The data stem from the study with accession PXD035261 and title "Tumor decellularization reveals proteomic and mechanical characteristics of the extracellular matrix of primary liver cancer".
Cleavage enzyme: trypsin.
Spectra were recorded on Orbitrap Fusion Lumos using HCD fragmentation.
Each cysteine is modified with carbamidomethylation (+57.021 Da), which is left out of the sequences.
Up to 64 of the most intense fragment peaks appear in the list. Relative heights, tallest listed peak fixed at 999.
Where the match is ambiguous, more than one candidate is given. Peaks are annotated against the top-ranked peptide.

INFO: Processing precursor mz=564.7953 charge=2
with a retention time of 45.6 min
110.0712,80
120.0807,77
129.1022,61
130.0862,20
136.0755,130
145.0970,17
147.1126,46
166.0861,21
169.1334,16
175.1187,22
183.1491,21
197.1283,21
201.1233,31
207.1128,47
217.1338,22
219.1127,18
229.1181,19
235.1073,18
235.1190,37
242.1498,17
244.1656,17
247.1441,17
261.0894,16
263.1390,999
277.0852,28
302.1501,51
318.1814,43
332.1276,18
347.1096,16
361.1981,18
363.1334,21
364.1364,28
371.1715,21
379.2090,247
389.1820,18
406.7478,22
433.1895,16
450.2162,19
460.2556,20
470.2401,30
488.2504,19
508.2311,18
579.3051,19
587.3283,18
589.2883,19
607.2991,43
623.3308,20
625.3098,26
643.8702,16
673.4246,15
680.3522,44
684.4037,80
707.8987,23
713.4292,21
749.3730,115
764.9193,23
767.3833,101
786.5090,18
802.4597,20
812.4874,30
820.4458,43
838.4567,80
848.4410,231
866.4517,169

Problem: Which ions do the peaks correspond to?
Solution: 166.09: y1, 263.14: y2, 242.15: b2, 379.21: b3, 623.33: b5, 680.35: b6, 767.38: b7, 866.45: b8, 488.25: y5-H2O, 361.20: b3-H2O, 749.37: b7-H2O, 848.44: b8-H2O, 838.46: a8, 169.13: internal VP-CO, 197.13: internal VP, 235.12: internal HP, 302.15: internal PFG, 389.18: internal PFGS, 110.07: immonium H, 120.08: immonium F

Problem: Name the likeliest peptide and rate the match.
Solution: IQHPFGSVPF
How sure: 99%

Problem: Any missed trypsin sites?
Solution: No site was missed.